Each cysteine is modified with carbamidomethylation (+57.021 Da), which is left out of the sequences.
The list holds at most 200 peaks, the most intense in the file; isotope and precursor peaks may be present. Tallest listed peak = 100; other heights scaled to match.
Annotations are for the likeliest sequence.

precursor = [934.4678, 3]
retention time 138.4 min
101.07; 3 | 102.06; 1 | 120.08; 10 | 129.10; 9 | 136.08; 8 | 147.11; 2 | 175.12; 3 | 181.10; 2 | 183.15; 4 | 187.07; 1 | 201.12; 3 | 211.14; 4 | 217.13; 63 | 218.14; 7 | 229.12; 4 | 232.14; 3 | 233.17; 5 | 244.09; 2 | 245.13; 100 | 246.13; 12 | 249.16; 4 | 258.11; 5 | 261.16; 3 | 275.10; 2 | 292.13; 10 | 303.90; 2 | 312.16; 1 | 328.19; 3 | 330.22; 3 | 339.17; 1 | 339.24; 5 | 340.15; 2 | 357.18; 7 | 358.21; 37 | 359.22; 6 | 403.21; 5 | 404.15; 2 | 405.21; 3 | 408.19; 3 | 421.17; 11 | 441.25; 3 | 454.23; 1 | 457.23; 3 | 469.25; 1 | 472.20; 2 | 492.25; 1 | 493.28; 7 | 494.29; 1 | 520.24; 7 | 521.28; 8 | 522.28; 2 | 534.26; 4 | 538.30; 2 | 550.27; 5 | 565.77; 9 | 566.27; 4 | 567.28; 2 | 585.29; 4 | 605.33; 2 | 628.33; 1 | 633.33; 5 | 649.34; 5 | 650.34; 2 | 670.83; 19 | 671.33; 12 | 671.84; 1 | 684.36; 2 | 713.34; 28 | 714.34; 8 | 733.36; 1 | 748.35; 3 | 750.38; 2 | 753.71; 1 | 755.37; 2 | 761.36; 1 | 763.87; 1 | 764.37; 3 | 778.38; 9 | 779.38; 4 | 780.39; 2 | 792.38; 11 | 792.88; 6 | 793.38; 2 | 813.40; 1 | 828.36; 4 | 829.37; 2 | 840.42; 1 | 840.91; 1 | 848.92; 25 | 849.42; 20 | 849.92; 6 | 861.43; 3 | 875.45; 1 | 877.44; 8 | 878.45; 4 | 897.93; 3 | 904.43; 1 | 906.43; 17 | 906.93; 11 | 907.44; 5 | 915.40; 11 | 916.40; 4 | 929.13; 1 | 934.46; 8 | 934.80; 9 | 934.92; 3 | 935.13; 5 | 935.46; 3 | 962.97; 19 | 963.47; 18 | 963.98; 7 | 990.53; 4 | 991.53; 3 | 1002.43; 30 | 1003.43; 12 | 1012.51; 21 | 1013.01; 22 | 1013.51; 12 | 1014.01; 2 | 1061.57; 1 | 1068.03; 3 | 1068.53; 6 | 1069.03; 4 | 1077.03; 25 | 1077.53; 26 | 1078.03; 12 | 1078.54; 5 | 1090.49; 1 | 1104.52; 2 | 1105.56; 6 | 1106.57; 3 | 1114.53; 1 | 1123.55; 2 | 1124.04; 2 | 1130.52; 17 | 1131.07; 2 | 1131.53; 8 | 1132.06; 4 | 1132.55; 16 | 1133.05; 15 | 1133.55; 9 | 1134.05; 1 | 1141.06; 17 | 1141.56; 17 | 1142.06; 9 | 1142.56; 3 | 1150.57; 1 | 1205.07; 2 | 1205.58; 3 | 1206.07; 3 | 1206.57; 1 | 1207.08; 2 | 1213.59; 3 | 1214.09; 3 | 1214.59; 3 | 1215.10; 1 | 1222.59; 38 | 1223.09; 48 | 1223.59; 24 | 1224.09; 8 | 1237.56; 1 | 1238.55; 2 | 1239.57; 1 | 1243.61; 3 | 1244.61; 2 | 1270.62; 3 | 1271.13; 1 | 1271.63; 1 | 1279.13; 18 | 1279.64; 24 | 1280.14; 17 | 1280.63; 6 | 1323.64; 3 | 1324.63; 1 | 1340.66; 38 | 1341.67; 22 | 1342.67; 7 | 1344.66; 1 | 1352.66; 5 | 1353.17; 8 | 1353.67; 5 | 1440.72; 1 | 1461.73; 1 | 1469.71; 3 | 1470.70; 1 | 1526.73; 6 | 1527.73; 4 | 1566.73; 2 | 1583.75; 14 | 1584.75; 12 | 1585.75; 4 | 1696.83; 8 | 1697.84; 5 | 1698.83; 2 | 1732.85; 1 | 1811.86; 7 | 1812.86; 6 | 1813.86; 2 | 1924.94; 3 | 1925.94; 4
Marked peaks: immonium Q = 101.07, immonium E = 102.06, immonium F = 120.08, immonium Y = 136.08, y1 = 175.12, PI-CO internal = 183.15, GE internal = 187.07, EV-CO internal = 201.12, PI internal = 211.14, a2 = 217.13, a2 iso1 = 218.14, EV internal = 229.12, y2 = 232.14, FI-CO internal = 233.17, GGE internal = 244.09, b2 = 245.13, b2 iso1 = 246.13, QE internal = 258.11, FI internal = 261.16, YQ internal = 292.13, VID internal = 328.19, a3 = 330.22, QEV-H2O internal = 339.17, PIK internal = 339.24, QEV internal = 357.18, b3 = 358.21, b3 iso1 = 359.22, y4 = 403.21, IYQ internal = 405.21, YQE internal = 421.17, EVID internal = 457.23, a4 = 493.28, a4 iso1 = 494.29, YQEV internal = 520.24, b4 = 521.28, b4 iso1 = 522.28, IYQE internal = 534.26, y5 = 550.27, y10²⁺ = 565.77, y10²⁺ iso1 = 566.27, PIKSSD internal = 628.33, b5 = 649.34, b5 iso1 = 650.34, y12²⁺ = 670.83, y12²⁺ iso1 = 671.33, y12²⁺ iso2 = 671.84, y6 = 713.34, y6 iso1 = 714.34, a6 = 750.38, b6-NH3 = 761.36, y14²⁺ = 763.87, b6 = 778.38, b6 iso1 = 779.38, b6 iso2 = 780.39, y15²⁺ = 792.38, y15²⁺ iso1 = 792.88, y15²⁺ iso2 = 793.38, y7 = 828.36, y7 iso1 = 829.37, y16²⁺ = 848.92, y16²⁺ iso1 = 849.42, y16²⁺ iso2 = 849.92, b7 = 877.44, b7 iso1 = 878.45, y17²⁺ = 906.43, y17²⁺ iso1 = 906.93, y17²⁺ iso2 = 907.44, y8 = 915.40, y8 iso1 = 916.40, parent³⁺ = 934.46, parent³⁺ iso1 = 934.80, parent³⁺ iso2 = 935.13, parent³⁺ iso3 = 935.46, y18²⁺ = 962.97, y18²⁺ iso1 = 963.47, y18²⁺ iso2 = 963.98, b8 = 990.53, b8 iso1 = 991.53, y9 = 1002.43, y9 iso1 = 1003.43, y19²⁺ = 1012.51, y19²⁺ iso1 = 1013.01, y19²⁺ iso2 = 1013.51, y19²⁺ iso3 = 1014.01, y20-H2O²⁺ = 1068.03, y20-NH3²⁺ = 1068.53, y20-NH3²⁺ iso1 = 1069.03, y20²⁺ = 1077.03, y20²⁺ iso1 = 1077.53, y20²⁺ iso2 = 1078.03, y20²⁺ iso3 = 1078.54, b9 = 1105.56, b9 iso1 = 1106.57, y10 = 1130.52, y10 iso1 = 1131.53, y21-H2O²⁺ = 1132.06, y21-NH3²⁺ = 1132.55, y21-NH3²⁺ iso1 = 1133.05, y21-NH3²⁺ iso2 = 1133.55, y21-NH3²⁺ iso3 = 1134.05, y21²⁺ = 1141.06, y21²⁺ iso1 = 1141.56, y21²⁺ iso2 = 1142.06, y21²⁺ iso3 = 1142.56, y22-H2O²⁺ = 1213.59, y22-H2O²⁺ iso1 = 1214.09, y22-H2O²⁺ iso2 = 1214.59, y22-H2O²⁺ iso3 = 1215.10, y22²⁺ = 1222.59, y22²⁺ iso1 = 1223.09, y22²⁺ iso2 = 1223.59, y22²⁺ iso3 = 1224.09, y11 = 1243.61, y11 iso1 = 1244.61, y23-NH3²⁺ = 1270.62, y23-NH3²⁺ iso1 = 1271.13, y23-NH3²⁺ iso2 = 1271.63, y23²⁺ = 1279.13, y23²⁺ iso1 = 1279.64, y23²⁺ iso2 = 1280.14, y23²⁺ iso3 = 1280.63, y12-NH3 = 1323.64, y12-NH3 iso1 = 1324.63, y12 = 1340.66, y12 iso1 = 1341.67, y12 iso2 = 1342.67, y24²⁺ = 1352.66, y24²⁺ iso1 = 1353.17, y24²⁺ iso2 = 1353.67, b13 = 1461.73, y13 = 1469.71, y13 iso1 = 1470.70, y14 = 1526.73, y14 iso1 = 1527.73, y15-NH3 = 1566.73, y15 = 1583.75, y15 iso1 = 1584.75, y15 iso2 = 1585.75, y16 = 1696.83, y16 iso1 = 1697.84, y16 iso2 = 1698.83, y17 = 1811.86, y17 iso1 = 1812.86, y17 iso2 = 1813.86, y18 = 1924.94, y18 iso1 = 1925.94
Peptide: PFIYQEVIDLGGEPIKSSDYFGNGR, firm
Molecular formula: C128H189N31O40 | Precursor mass error: +3.8 ppm | Matched intensity: 93% | Cleavages seen: 23 of 24 | Observed mass: 2800.382 Da

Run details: The sample was sourced from Homo sapiens. Sample details: material: stimulated saliva; extract: LysC and trypsin digest; method: nano-LC C18 reversed phase, Q Exactive HF, top12 DDA HCD. Digest: trypsin. These are HCD spectra.